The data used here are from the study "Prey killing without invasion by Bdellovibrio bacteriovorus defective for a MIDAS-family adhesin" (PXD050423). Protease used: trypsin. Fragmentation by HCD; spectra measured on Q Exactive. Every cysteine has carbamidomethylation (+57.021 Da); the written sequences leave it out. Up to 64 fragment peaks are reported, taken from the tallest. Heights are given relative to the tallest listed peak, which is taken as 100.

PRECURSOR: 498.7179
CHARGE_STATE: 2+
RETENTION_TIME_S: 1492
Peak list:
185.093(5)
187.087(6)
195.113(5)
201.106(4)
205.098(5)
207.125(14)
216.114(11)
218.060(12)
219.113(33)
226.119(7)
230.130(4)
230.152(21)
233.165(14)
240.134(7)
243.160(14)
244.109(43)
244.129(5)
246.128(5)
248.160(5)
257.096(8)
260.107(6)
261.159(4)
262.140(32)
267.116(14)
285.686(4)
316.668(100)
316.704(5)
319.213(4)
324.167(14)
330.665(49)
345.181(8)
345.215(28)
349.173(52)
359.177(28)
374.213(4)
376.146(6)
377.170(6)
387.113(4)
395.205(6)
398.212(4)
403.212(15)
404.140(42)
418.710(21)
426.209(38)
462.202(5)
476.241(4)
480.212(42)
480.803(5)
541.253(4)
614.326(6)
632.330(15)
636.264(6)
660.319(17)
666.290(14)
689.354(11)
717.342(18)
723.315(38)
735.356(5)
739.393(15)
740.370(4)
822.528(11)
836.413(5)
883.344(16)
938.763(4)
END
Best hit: LCGWMSDK
Estimated probability: 0.50
Lower-ranked matches: ICGWMSDK (0.50)
Neutral mass: 995.421 Da
Fragment assignments for the leading candidate:
244.129  y2-H2O
246.128  a2
262.140  y2
349.173  y3
404.140  internal-CGW
462.202  y4-H2O
480.212  y4
666.290  y5
723.315  y6
883.344  y7